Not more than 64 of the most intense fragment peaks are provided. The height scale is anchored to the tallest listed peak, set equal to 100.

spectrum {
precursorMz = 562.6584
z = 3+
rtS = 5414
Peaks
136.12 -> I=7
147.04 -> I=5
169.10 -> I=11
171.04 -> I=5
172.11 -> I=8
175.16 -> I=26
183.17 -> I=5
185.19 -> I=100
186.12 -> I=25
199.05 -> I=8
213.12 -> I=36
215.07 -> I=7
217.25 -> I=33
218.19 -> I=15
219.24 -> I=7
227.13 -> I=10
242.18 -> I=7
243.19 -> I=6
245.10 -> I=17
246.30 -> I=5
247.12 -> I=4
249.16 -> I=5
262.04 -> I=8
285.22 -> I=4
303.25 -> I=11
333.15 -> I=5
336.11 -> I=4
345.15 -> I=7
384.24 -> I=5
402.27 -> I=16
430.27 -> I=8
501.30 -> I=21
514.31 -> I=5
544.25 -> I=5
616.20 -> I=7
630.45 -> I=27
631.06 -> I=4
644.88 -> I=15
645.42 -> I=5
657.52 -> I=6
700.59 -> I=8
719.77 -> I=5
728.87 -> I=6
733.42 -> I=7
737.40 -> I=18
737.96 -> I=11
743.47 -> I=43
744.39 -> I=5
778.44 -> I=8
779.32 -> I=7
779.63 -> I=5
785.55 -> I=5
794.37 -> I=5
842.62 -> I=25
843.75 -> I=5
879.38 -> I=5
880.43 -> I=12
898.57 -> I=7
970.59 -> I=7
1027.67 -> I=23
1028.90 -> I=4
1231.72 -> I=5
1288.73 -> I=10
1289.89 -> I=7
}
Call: VLGQGGFGQVLEVVKR
Conf.: confident
Calculated monoisotopic mass: 1684.9624 Da
Error: -5.4 ppm
Share of listed intensity explained: 56%
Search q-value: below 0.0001
Protein: cGMP-dependent protein kinase (AB1Y20_012674, A0AB34ILH4)
Protein positions: 732-747
Precursor neutral mass: 1684.953 Da
Assignments: {"175.16": "y1", "303.25": "y2", "402.27": "y3", "501.30": "y4", "630.45": "y5", "743.47": "y6", "842.62": "y7", "970.59": "y8", "1027.67": "y9", "514.31": "y9^2", "1231.72": "y11", "1288.73": "y12", "644.88": "y12^2", "737.40": "y14^2", "213.12": "b2", "285.22": "y2-H2O", "384.24": "y3-H2O", "185.19": "a2", "242.18": "a3", "744.39": "y6+i", "843.75": "y7+i", "1289.89": "y12+i"}

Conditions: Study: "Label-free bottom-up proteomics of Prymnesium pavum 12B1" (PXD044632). This one is from Prymnesium parvum. Sample details: strain: 12B1; material: lyophilized cell pellet; extract: tryptic peptides (urea/SDS lysate). The sample was digested using trypsin. Fragment spectra were generated by HCD and measured on Orbitrap Fusion. Expect fragment mass errors of up to 0.5 m/z.